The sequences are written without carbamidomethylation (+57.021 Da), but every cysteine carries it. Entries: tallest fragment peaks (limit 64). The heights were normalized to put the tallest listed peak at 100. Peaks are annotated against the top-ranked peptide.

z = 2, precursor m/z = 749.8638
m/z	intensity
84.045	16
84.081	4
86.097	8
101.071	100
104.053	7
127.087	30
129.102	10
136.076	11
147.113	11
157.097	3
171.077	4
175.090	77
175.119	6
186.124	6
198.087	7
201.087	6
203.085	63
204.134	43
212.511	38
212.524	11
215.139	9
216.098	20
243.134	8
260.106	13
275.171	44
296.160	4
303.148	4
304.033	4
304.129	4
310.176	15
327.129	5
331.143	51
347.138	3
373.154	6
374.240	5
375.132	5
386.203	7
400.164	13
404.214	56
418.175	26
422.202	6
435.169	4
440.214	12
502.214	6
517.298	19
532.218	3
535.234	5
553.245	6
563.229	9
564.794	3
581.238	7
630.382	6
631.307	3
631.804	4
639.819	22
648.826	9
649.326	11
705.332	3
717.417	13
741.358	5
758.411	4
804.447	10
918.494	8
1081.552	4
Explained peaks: 147.113 y1 +K, 204.134 y2 +G, 275.171 y3 +A, 404.214 y4 +E, 517.298 y5 +I, 630.382 y6 +L, 717.417 y7 +S, 804.447 y8 +S, 918.494 y9 +N, 1081.552 y10 +Y, 648.826 y12(2+) +QS, 203.085 b2 +AM, 331.143 b3 +Q, 418.175 b4 +S, 581.238 b5 +Y, 129.102 y1-18, 186.124 y2-18, 386.203 y4-18, 639.819 y12-18(2+), 400.164 b4-18, 563.229 b5-18, 175.090 a2, 303.148 a3, 553.245 a5, 741.358 prec-17(2+), 198.087 int(QS-18), 201.087 int(EA), 215.139 int(IE-28), 216.098 int(QS), 243.134 int(IE), 260.106 int(MQ), 347.138 int(MQS), 84.045 imm E-18, 84.081 imm K-17, 86.097 imm L/I, 101.071 imm Q, 104.053 imm M, 136.076 imm Y, 649.326 y12(2+) 13C
Candidate peptides: {"AMQSYNSSLIEAGK": "99%"}
Modified residues: none
Elemental formula: C63H103N17O23S
Mass error: -0.2 ppm
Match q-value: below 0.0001
Protein: Nudix hydrolase domain-containing protein (CNAG_01900, J9VXG0)
Residues: 57-70
Precursor neutral mass: 1497.713 Da
Order not fixed by the main ion series: A1-M2

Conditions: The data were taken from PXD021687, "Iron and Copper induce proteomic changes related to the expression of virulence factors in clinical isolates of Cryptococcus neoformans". The sample was prepared from Cryptococcus neoformans VNI. Sample conditions: strain: clinical isolate 2807 (VNI); material: cytoplasmic protein extract of yeast cells; medium: minimal medium. Enzymatic digestion was performed using trypsin. Run on Q Exactive HF.